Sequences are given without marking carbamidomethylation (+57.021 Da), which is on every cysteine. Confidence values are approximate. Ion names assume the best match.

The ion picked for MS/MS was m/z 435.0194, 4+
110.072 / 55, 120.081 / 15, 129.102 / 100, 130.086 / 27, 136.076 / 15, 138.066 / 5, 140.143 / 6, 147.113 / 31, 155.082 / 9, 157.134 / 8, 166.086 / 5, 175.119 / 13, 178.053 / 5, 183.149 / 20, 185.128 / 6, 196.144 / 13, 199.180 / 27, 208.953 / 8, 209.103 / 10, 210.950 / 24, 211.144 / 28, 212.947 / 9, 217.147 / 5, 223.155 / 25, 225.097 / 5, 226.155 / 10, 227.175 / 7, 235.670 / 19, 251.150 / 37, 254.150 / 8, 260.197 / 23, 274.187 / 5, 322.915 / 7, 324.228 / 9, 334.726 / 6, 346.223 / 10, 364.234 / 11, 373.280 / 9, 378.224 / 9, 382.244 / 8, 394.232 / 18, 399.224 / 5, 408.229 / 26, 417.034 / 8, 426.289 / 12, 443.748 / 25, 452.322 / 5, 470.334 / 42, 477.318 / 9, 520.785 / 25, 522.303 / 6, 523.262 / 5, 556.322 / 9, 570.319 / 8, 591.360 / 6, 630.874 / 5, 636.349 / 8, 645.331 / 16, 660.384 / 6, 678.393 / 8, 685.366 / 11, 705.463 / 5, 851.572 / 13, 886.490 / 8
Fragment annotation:
imm. H: 110.072
y1-H2O: 129.102
y1-NH3: 130.086
y1: 147.113
int PG: 155.082
int PL-CO: 183.149
int LL-CO: 199.180
int HA: 209.103
int PL: 211.144
a2: 223.155
int SH: 225.097
int KP: 226.155
int LL: 227.175
y4 2+: 235.670
b2: 251.150
int PGV: 254.150
y2: 260.197
int PLL: 324.228
b3-H2O: 346.223
b3: 364.234
y3: 373.280
int PGVK: 382.244
b7-H2O 2+: 399.224
b7 2+: 408.229
y8 2+: 426.289
b8 2+: 443.748
y4-H2O: 452.322
y4: 470.334
b4: 477.318
b10 2+: 520.785
b11 2+: 570.319
b5: 591.360
y12 2+: 630.874
b6-H2O: 660.384
b6: 678.393
y8: 851.572
b8: 886.490
Possible peptides:
* HLLLNSHAPGVKPLLK, probability 99%
Mods: none | Calculated monoisotopic mass: 1736.0461 Da | Bonds covered: 13 of 15 | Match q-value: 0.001 | Source protein: Inactive metallocarboxypeptidase ECM14 (A0A0F7SMP3)

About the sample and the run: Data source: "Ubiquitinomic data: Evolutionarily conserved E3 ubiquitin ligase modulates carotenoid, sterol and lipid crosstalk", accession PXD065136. Sampled organism(s): Phaffia rhodozyma. The sample: strain: CBS 6938; genotype: wild type; material: cells; time: 12 h culture; extract: K-ε-GG ubiquitin remnant peptide enrichment. Peptides were produced with trypsin as the protease. The instrument was Q Exactive HF-X, and the fragmentation method was HCD.